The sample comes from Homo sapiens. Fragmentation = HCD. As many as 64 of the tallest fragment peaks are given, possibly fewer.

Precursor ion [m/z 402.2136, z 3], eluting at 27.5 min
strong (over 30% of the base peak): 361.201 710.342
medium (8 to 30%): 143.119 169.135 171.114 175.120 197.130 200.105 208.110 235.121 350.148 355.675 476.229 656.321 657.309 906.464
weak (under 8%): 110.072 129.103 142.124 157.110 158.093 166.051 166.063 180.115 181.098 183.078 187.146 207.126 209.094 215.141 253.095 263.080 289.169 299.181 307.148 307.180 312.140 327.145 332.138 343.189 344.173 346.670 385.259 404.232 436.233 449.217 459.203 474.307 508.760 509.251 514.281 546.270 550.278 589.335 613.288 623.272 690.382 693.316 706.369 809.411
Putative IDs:
1. VAQPVPHDWR: secure
Calculated mass: 1203.6149 Da
Share of listed intensity explained: 80%
Backbone bonds with an ion: 8 of 9
Source protein: Thioredoxin reductase 2, mitochondrial (TXNRD2, Q9NNW7)
Location: 117-126
Organism: Homo sapiens
Precursor neutral mass: 1203.619 Da
Residues the ladder does not order: V1-A2
What each peak is: 110.07 -> imm. H, 143.12 -> a(2), 157.11 -> y(1)-H2O, 158.09 -> y(1)-NH3, 169.14 -> int PV-CO, 171.11 -> b(2), 175.12 -> y(1), 197.13 -> int PV, 200.11 -> int AQ, 207.13 -> int PH-CO, 235.12 -> int PH, 253.10 -> int HD, 307.15 -> y(4)++, 343.19 -> y(2)-H2O, 344.17 -> y(2)-NH3, 346.67 -> y(5)-H2O++, 350.15 -> int PHD, 355.68 -> y(5)++, 361.20 -> y(2), 449.22 -> int VPHD, 459.20 -> y(3)-NH3, 476.23 -> y(3), 508.76 -> y(8)-H2O++, 509.25 -> y(8)-NH3++, 546.27 -> int PVPHD, 613.29 -> y(4), 693.32 -> y(5)-NH3, 710.34 -> y(5), 809.41 -> y(6), 906.46 -> y(7)